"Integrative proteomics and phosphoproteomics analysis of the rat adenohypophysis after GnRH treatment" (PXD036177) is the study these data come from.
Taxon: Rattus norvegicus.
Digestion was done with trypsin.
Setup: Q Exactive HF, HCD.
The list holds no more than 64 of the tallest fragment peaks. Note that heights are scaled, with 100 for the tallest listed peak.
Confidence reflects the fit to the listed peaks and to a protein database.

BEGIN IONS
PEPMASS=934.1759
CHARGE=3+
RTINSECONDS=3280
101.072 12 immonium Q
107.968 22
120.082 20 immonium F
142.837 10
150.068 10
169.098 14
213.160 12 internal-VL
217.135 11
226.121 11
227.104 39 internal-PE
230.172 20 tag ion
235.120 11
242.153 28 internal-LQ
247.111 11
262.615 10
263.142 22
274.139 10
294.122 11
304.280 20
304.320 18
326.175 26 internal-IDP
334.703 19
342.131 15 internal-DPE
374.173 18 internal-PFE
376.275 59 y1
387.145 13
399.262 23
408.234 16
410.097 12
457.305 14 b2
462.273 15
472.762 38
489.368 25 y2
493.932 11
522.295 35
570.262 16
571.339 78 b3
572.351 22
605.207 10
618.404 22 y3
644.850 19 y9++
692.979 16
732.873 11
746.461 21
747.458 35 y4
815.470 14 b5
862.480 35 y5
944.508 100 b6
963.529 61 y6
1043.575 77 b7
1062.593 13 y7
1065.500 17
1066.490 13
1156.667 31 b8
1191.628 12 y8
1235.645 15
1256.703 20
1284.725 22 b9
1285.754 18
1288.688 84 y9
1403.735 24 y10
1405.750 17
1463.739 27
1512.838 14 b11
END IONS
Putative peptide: [TMT6plex]-NLNPFEVLQIDPEVTDEEIK[TMT6plex] (confident)
Chemical formula: C120[13C]8H204N26[15N]2O41
Theoretical neutral mass: 2799.4948 Da
Precursor mass error: +4.0 ppm
Intensity explained: 61%
Backbone bonds with an ion: 17 of 19
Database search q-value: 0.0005
Protein match: DnaJ homolog subfamily C member 8 (Dnajc8, Q642C0)
Protein positions: 55-74
Peptide ends: one end was not made by the enzyme